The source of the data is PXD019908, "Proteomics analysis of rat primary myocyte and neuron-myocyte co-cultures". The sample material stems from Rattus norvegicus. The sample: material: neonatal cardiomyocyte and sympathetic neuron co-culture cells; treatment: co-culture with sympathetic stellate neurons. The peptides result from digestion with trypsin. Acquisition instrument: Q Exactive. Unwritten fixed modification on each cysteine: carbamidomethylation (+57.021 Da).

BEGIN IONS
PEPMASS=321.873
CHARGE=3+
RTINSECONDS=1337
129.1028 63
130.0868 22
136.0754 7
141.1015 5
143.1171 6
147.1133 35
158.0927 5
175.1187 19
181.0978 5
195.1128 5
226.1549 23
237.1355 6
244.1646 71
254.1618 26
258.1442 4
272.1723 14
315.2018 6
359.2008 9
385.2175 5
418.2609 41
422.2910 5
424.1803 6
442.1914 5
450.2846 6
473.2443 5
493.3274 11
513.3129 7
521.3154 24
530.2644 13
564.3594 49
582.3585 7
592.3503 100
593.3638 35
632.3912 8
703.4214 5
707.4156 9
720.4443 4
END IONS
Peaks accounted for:
147.1133,y1
244.1646,y2
315.2018,y3
582.3585,y6
418.2609,y8++
226.1549,b2
720.4443,b7
129.1028,y1-H2O
130.0868,y1-NH3
632.3912,b6-NH3
703.4214,b7-NH3
450.2846,int PRPV
521.3154,int PRPVA
592.3503,int PRPVAA
Candidate: KPRPVAAPK [confident, 99%]
Modifications: none
Elemental formula: C44H78N14O10
Theoretical neutral mass: 962.6025 Da
Intensity explained: 62%
Cleavages seen: 6 of 8
Precursor neutral mass: 962.597 Da
Residues the ladder does not order: P4-A6